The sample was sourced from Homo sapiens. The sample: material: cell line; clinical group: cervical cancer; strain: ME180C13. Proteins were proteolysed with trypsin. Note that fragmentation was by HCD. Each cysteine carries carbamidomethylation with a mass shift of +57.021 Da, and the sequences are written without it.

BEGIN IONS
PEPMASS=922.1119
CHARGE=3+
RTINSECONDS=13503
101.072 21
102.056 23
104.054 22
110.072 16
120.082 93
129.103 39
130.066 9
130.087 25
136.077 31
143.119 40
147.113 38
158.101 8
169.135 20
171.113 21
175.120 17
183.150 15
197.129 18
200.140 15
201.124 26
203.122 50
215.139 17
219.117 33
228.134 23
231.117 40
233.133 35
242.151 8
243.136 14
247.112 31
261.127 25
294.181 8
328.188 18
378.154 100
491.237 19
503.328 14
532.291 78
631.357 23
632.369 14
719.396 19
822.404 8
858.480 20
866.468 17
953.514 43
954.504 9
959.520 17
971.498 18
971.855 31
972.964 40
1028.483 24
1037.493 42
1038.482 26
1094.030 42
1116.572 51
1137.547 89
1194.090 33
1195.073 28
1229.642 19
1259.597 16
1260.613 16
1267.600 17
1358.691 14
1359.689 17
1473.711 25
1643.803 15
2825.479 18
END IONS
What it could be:
  MVM[Oxidation]ISLEGEDGLDEIYSFSESLRK, probability 0.75
  M[Oxidation]VMISLEGEDGLDEIYSFSESLRK, probability 0.20
Same sequence; the site is what is uncertain.
From protein: X-ray repair cross-complementing protein 5 (XRCC5, P13010); Location: 210-233
Peaks accounted for under the best match:
b3 378.154
imm(F) 120.082
y20++ 1137.547
y9 1116.572
a2 203.122
y8 953.514
y18++ 1037.493
y19++ 1094.030
y17++ 972.964
int(GL-CO) 143.119
b2 231.117
y1-H2O 129.103
y1 147.113
int(M[Oxidation]I-CO) 233.133
y21++ 1194.090
int(VM[Oxidation]-CO) 219.117
int(VM[Oxidation]) 247.112
imm(Y) 136.077
int(IS) 201.124
int(M[Oxidation]I) 261.127
y12 1473.711
y1-NH3 130.087
y18-H2O++ 1028.483
imm(E) 102.056
imm(M) 104.054
int(GL) 171.113
b4 491.237
y6 719.396
y10 1229.642
y22++ 1267.600
int(LE-CO) 215.139
y11 13C 1359.689
y7 866.468
y3-NH3++ 200.140
y14 1643.803
y11 1358.691
y4 503.328
int(LE) 243.136
y5 632.369
y14++ 822.404